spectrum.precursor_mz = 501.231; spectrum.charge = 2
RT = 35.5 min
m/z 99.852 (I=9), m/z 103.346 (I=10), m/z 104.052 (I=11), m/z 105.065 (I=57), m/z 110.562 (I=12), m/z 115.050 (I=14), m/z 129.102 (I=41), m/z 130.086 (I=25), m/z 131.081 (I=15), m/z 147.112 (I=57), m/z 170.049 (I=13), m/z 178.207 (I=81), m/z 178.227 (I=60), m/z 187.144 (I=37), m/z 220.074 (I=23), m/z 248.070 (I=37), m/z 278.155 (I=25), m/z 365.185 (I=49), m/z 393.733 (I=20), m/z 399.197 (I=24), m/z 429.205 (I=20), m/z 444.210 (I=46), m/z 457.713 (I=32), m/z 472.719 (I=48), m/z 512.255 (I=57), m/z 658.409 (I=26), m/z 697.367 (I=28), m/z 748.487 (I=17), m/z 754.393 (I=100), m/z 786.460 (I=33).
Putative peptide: SC[Carbamidomethyl]K[GG]FSMK - high
Monoisotopic mass: 1000.4470 Da | Species: Homo sapiens
Fragment ions:
147.112: y(1)
278.155: y(2)
365.185: y(3)
512.255: y(4)
754.393: y(5)
457.713: y(6)^2+
248.070: b(2)
129.102: y(1)-H2O
130.086: y(1)-NH3
220.074: a(2)
104.052: Imm-M

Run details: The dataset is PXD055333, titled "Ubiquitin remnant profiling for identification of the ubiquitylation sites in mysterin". The sample material stems from Homo sapiens. Sample conditions: strain: HEK293T; material: cells; genotype: mysterin RING finger mutant (H4014N) overexpression; extract: K-ε-GG ubiquitin remnant peptide enrichment. Digest: trypsin. Mass spectrometer Orbitrap Fusion Lumos, fragmentation HCD.